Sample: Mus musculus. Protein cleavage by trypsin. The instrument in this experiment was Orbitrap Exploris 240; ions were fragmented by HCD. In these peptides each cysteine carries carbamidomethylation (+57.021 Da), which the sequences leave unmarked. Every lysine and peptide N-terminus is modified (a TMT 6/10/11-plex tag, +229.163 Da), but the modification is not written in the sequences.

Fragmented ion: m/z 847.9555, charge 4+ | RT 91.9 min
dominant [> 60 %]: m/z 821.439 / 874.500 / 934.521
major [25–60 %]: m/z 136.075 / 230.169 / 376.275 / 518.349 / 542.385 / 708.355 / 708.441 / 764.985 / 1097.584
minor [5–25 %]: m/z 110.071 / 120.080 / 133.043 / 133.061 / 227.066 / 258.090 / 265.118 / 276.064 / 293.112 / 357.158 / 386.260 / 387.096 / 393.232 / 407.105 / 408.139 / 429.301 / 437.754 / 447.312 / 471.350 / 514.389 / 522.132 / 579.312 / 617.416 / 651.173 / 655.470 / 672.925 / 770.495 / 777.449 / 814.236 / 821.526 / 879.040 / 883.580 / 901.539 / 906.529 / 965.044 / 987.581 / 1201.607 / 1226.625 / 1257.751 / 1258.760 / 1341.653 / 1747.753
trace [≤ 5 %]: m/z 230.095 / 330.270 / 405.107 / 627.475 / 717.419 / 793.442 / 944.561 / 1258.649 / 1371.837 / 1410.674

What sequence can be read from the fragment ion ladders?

Taking the precursor at m/z 847.9555 with its charge of 4+, we get a neutral mass of 3387.793 Da.

Here is the y series, read from the C-terminus and starting from water plus a proton (19.018):
y1 376.275: +357.257 = K(+229.16)
y2 447.312: +71.037 = A
y3 518.349: +71.037 = A
y4 617.416: +99.067 = V
y5 777.449: +160.033 = C(+57.02)
y6 874.500: +97.051 = P
y7 987.581: +113.081 = L/I
End of the y ladder to MH+: 2401.22 = a gap of unknown composition

Beginning at a proton (1.007), read the b ions from the N-terminus:
b1 393.232: +392.225 = Y with the terminal +229.16
b2 579.312: +186.080 = W
b3 708.355: +129.043 = E
b4 821.439: +113.084 = L/I
b5 934.521: +113.082 = L/I
b6 1097.584: +163.063 = Y
b7 1226.625: +129.041 = E
b8 1341.653: +115.028 = D
b? 1747.753: +406.100 = a gap of unknown composition

Across the two ladders, b 1747.753 to the complement of y 987.581: 654.47 = a gap of unknown composition

Partial sequence: YWELLYED[gap 406.100][gap 654.47]LPCVAAK. Any L could be I.

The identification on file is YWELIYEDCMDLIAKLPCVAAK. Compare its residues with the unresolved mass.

Gap 406.100 -> C[+57.0215]MD (406.098)
Gap 654.47 -> LIAK[+229.1629] (654.463)
Its calculated mass is 3387.789 Da, and the precursor gives 3387.793.

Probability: 99%
Assignments: 133.04: C(cam) immonium, 136.08: Y immonium, 230.10: internal PC-CO, 230.17: cleaved tag, 258.09: internal PC, 265.12: internal YE-CO, 276.06: internal DC, 293.11: internal YE, 357.16: internal PCV, 376.28: y1, 387.10: internal EDC-H2O, 393.23: b1, 405.11: internal EDC, 407.11: internal DCM, 408.14: internal YED, 429.30: y2-H2O, 437.75: y6 2+, 447.31: y2, 471.35: internal KL, 518.35: y3, 522.13: internal DCMD, 542.39: internal IAK, 579.31: b2, 617.42: y4, 655.47: internal LIAK, 672.93: y8 2+, 708.36: b3, 708.44: y9 2+, 764.99: y10 2+, 777.45: y5, 793.44: a4, 821.44: b4, 821.53: y11 2+, 874.50: y6, 879.04: y12 2+, 906.53: a5, 934.52: b5, 944.56: y13 2+, 987.58: y7, 1097.58: b6, 1201.61: b15 2+, 1226.63: b7, 1341.65: b8, 1747.75: b11